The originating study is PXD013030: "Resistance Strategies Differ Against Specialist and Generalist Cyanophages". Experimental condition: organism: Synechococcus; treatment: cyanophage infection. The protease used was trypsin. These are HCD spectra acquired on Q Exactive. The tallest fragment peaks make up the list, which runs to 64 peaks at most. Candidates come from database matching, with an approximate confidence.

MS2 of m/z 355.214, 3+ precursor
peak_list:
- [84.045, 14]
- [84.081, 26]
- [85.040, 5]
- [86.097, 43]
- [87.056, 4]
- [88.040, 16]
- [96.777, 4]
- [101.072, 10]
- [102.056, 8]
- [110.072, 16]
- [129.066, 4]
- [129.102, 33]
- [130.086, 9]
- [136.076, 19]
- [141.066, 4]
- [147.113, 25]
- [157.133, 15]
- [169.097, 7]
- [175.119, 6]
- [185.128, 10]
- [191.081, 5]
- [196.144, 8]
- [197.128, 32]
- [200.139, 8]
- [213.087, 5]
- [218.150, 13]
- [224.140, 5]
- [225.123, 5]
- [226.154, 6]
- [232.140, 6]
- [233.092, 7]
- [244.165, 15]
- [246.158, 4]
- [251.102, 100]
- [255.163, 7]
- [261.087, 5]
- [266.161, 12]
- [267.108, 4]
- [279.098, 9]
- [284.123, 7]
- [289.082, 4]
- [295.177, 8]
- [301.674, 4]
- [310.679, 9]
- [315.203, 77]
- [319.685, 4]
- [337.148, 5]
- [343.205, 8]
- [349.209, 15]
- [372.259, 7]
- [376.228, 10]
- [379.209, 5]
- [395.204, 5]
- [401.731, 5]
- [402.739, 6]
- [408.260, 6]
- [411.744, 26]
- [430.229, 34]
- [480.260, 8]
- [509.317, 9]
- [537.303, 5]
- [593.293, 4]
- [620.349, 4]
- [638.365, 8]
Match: QLALEHKPK (99%)
Formula: C48H82N14O13
Explained intensity: 43%
Backbone bonds with an ion: 7 of 8
Neutral mass: 1062.620 Da
Order not fixed by the main ion series: Q1-L2
Assigned peaks:
147.113 y1 +K
244.165 y2 +P
372.259 y3 +K
509.317 y4 +H
255.163 y4++
638.365 y5 +E
319.685 y5++
376.228 y6++ +L
411.744 y7++ +A
129.102 y1-H2O
130.086 y1-NH3
226.154 y2-H2O
620.349 y5-H2O
310.679 y5-H2O++
402.739 y7-H2O++
224.140 b2-H2O
225.123 b2-NH3
295.177 b3-H2O
408.260 b4-H2O
537.303 b5-H2O
401.731 b7-H2O++
101.072 a1
349.209 p-H2O+++
395.204 int EHK
84.045 imm E-H2O
84.081 imm K-NH3
86.097 imm L/I
102.056 imm E
110.072 imm H